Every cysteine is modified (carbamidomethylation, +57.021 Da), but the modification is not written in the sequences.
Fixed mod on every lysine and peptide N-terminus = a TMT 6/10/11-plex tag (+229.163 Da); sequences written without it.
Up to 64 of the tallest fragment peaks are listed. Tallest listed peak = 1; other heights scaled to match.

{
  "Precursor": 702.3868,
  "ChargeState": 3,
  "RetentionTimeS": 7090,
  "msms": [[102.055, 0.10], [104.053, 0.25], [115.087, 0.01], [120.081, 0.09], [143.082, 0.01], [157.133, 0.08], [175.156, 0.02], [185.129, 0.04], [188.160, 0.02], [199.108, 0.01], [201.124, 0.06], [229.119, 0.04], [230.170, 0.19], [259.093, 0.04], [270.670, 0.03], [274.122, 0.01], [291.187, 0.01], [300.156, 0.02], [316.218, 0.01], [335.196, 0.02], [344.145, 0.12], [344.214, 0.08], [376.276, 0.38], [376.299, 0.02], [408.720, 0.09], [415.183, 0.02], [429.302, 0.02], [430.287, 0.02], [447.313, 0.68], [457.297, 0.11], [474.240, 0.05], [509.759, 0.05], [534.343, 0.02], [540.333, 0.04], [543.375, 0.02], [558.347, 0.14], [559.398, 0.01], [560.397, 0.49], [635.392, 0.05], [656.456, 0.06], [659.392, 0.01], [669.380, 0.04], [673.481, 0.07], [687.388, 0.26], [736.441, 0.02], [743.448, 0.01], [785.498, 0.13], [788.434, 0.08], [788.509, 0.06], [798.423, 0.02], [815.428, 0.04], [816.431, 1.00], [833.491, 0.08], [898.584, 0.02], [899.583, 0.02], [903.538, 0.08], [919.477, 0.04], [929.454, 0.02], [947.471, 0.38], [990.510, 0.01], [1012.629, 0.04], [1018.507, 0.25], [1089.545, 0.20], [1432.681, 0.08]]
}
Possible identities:
#1 NLTEEMAALDDIIAK: secure
Precursor error: -5.0 ppm
Intensity explained: 87%
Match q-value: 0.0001
Precursor neutral mass: 2104.139 Da
Order not fixed by the main ion series: none
Peak annotations: 102.055 = imm(E), 104.053 = imm(M), 115.087 = internal-AA-CO, 143.082 = internal-AA, 157.133 = internal-AL-CO, 185.129 = internal-AL, 201.124 = internal-LD-CO, 229.119 = internal-LD, 230.170 = intact tag, 259.093 = internal-EE, 274.122 = internal-MAA, 300.156 = internal-ALD, 316.218 = a1+, 344.145 = internal-LDD, 344.214 = b1+, 376.276 = y1+, 415.183 = internal-ALDD, 429.302 = a2+, 430.287 = y2-NH3+, 447.313 = y2+, 457.297 = b2+, 540.333 = b3-H2O+, 543.375 = y3-NH3+, 558.347 = b3+, 560.397 = y3+, 656.456 = y4-NH3+, 659.392 = a4+, 669.380 = b4-H2O+, 673.481 = y4+, 687.388 = b4+, 788.434 = a5+, 788.509 = y5+, 798.423 = b5-H2O+, 816.431 = b5+, 903.538 = y6+, 919.477 = a6+, 929.454 = b6-H2O+, 947.471 = b6+, 990.510 = a7+, 1018.507 = b7+, 1089.545 = b8+, 1432.681 = b11+

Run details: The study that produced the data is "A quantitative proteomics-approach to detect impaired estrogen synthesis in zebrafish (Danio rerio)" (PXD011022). In terms of species, the sample is from Danio rerio. Sample details: material: liver; time: 21 days exposure. Protease used: trypsin. Instrument used: Q Exactive.